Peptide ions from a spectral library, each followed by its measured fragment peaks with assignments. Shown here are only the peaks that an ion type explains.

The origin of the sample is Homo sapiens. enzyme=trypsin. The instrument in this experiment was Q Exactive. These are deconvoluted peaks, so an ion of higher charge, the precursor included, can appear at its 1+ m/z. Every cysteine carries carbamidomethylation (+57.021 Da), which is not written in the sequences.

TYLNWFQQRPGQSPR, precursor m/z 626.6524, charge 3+
136.075 <502> (Imm-Y)
159.091 <113> (Imm-W)
175.119 <32> (y1)
228.134 <30> (internal-LN)
237.123 <586> (a2)
265.118 <185> (b2)
527.282 <96> (y9(2+))
620.976 <24> (p-17(3+))
641.337 <83> (y6)
798.900 <28> (y13-17(2+))
799.408 <42> (y13-17(2+) M+1)
1200.622 <234> (y10)
1369.674 <52> (y11-17)
1386.700 <307> (y11)
1500.742 <701> (y12)
1613.826 <999> (y13)
Confidence in the match: almost certain, 99%

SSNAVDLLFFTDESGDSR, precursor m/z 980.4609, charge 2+
262.150 <489> (y2)
286.138 <45> (internal-AVD)
521.235 <209> (y5)
650.273 <218> (y6)
765.300 <193> (y7)
866.344 <408> (y8)
1013.416 <770> (y9)
1160.487 <999> (y10)
1273.573 <320> (y11)
1386.653 <79> (y12)
1501.677 <254> (y13)
Confidence in the match: highly likely, 90%